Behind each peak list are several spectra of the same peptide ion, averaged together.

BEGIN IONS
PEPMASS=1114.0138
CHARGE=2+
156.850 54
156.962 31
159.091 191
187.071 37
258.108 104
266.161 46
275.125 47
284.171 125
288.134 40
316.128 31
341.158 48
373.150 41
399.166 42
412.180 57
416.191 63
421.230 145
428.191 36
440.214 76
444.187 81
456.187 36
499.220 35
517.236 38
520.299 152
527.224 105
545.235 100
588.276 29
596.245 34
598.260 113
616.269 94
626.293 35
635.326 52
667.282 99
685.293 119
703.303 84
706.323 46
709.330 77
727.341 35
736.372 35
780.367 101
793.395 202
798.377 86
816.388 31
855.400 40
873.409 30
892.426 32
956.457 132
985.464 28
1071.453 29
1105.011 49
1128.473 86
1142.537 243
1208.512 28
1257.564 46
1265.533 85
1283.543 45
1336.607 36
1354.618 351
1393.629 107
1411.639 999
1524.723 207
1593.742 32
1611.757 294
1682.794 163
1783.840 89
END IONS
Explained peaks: 284.17: y2 +HK | 421.23: y3 +H | 520.30: y4 +V | 635.33: y5 +D | 736.37: y6 +T | 793.40: y7 +G | 956.46: y8 +Y | 1142.54: y9 +W | 1257.56: y10 +D | 1354.62: y11 +P | 1411.64: y12 +G | 706.32: y12²⁺ | 1524.72: y13 +I | 1611.76: y14 +S | 1682.79: y15 +A | 1783.84: y16 +T | 892.43: y16²⁺ | 985.46: y17²⁺ +W | 258.11: b3 +AGE | 444.19: b4 +W | 545.24: b5 +T | 616.27: b6 +A | 703.30: b7 +S | 816.39: b8 +I | 873.41: b9 +G | 266.16: y2-H2O | 1336.61: y11-H2O | 1393.63: y12-H2O | 1593.74: y14-H2O | 527.22: b5-H2O | 598.26: b6-H2O | 685.29: b7-H2O | 798.38: b8-H2O | 855.40: b9-H2O | 416.19: a4 | 517.24: a5 | 588.28: a6 | 1105.01: prec-H2O²⁺ | 187.07: int. GE | 275.13: int. HH | 288.13: int. WT | 316.13: int. EW | 373.15: int. GEW | 399.17: int. PDW | 456.19: int. GPDW | 159.09: imm W
Putative peptide: AGEWTASIGPDWYGTDVHHK
Confidence: confident
Modifications: none | Theoretical neutral mass: 2226.0130 Da | Intensity explained: 84% | From protein: Glyoxylate/hydroxypyruvate reductase B (ghrB, P37666) | Protein's organism: Escherichia coli | Order taken from the database: A1-E3, H19-K20

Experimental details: Biological source: Escherichia coli. Ion dissociation was performed by HCD.